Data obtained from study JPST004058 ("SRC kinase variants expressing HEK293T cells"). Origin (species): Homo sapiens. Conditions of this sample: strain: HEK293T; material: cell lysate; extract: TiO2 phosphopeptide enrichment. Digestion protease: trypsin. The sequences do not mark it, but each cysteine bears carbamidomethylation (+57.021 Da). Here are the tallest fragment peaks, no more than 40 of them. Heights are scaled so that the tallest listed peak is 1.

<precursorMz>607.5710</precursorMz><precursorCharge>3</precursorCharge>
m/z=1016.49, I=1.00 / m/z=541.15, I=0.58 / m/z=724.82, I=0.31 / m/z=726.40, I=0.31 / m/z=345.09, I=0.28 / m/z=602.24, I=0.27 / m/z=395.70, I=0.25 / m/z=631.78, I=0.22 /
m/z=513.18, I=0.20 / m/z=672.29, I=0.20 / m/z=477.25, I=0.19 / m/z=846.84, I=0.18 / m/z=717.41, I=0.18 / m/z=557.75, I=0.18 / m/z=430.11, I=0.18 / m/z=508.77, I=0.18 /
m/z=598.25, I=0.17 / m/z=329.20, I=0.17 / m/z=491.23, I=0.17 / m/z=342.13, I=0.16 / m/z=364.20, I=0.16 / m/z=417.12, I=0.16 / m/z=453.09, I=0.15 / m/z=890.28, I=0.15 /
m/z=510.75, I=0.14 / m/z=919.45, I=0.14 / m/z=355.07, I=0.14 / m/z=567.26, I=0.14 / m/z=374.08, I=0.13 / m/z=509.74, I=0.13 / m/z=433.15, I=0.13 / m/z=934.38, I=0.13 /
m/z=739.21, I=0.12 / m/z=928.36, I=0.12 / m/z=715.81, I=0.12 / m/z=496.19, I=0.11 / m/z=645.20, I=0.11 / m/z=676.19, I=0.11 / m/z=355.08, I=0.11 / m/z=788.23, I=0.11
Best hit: EY(+79.97)WMDPEGEM(+15.99)KPGR
Est. probability: 0.90
Mods: phosphorylation on Y2 and oxidation on M10; Calculated mass: 1819.6947 Da; Precursor error: -1.9 ppm; Explained intensity: 48%; Bonds covered: 5 of 13; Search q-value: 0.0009; Protein match: Activated RNA polymerase II transcriptional coactivator p15 (SUB1, P53999); Residues: 87-100; Protein's organism: Homo sapiens; Neutral mass: 1819.691 Da; Order taken from the database: E1-Y2, M4-D5, G8-R14
Peaks accounted for:
| m/z | ion |
|---|---|
| 345.09 | a2 |
| 355.07 | b2-H2O |
| 395.70 | y7++ |
| 430.11 | int Y(+79.97)W |
| 433.15 | int WMD |
| 541.15 | b3-H2O |
| 557.75 | y10-NH3++ |
| 631.78 | y11++ |
| 715.81 | y12-H2O++ |
| 724.82 | y12++ |
| 726.40 | y7-CH4SO |
| 919.45 | y8 |
| 1016.49 | y9 |